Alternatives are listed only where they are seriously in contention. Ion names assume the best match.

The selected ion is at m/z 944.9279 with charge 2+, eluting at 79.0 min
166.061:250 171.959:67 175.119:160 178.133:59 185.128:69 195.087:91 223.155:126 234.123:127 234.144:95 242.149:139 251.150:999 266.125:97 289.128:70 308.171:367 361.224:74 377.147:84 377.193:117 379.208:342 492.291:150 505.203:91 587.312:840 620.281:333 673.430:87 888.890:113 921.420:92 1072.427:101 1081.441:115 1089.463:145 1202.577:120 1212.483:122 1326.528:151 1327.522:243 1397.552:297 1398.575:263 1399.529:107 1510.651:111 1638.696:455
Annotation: 175.119 [y_1+], 377.193 [y_3+], 620.281 [y_5+], 921.420 [y_8+], 1081.441 [y_9+], 1212.483 [y_10+], 1326.528 [y_11+], 1397.552 [y_12+], 1510.651 [y_13+], 1638.696 [y_15+], 251.150 [b_2+], 308.171 [b_3+], 379.208 [b_4+], 492.291 [b_5+], 223.155 [a_2+], 185.128 [int(AL)], 195.087 [int(HG)], 242.149 [int(GAL)], 266.125 [int(HGA)], 1327.522 [y_11+ iso1]
Putative peptide: LHGALANMC[Carbamidomethyl]SVDQDMAR, probability 99%
Formula: C75H125N25O26S3
Calculated monoisotopic mass: 1887.8390 Da
Explained intensity: 63%
Bond coverage: 11 of 16
Protein's organism: Ruegeria pomeroyi
Neutral mass: 1887.841 Da
Residues the ladder does not order: L1-H2, S10-D12, Q13-D14, M15-A16

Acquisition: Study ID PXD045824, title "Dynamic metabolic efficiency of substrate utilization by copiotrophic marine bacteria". Species listed for the study: Alteromonas macleodii and Ruegeria pomeroyi DSS-3. Sample conditions: strain: DSS-3; material: cells; medium: acetate. Cleavage enzyme: trypsin. Acquisition was done on Orbitrap Fusion.